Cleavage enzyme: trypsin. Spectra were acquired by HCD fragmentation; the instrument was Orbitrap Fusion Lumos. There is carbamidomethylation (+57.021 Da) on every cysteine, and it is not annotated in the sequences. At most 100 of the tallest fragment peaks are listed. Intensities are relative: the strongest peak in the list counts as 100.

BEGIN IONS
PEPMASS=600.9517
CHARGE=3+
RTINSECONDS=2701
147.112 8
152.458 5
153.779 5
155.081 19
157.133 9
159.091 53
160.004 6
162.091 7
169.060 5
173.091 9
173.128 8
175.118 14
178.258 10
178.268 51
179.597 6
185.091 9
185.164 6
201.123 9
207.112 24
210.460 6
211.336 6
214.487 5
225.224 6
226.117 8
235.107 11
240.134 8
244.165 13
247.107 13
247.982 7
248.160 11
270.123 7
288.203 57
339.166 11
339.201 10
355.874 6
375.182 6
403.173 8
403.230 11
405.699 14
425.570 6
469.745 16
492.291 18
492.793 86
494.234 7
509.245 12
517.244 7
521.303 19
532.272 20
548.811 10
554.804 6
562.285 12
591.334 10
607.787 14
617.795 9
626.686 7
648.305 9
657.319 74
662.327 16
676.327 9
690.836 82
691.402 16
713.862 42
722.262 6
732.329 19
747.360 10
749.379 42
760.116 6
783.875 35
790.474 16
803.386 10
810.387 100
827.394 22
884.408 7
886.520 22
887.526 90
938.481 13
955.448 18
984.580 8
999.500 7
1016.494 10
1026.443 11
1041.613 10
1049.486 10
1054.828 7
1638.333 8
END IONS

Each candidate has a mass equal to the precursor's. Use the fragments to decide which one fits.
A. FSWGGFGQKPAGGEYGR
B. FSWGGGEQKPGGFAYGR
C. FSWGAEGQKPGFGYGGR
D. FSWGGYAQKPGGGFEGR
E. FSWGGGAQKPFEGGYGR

Answer: C
Number of matched b and y ions: 6 for A, 6 for B, 12 for C, 6 for D and 8 for E.

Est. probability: 99%
Fragment assignments: 175.118 -> y1; 509.245 -> y5; 810.387 -> y8; 405.699 -> y8++; 938.481 -> y9; 469.745 -> y9++; 562.285 -> y11++; 662.327 -> y13++; 690.836 -> y14++; 783.875 -> y15++; 827.394 -> y16++; 235.107 -> b2; 617.795 -> y12-H2O++; 403.173 -> b3-H2O; 207.112 -> a2; 159.091 -> imm. W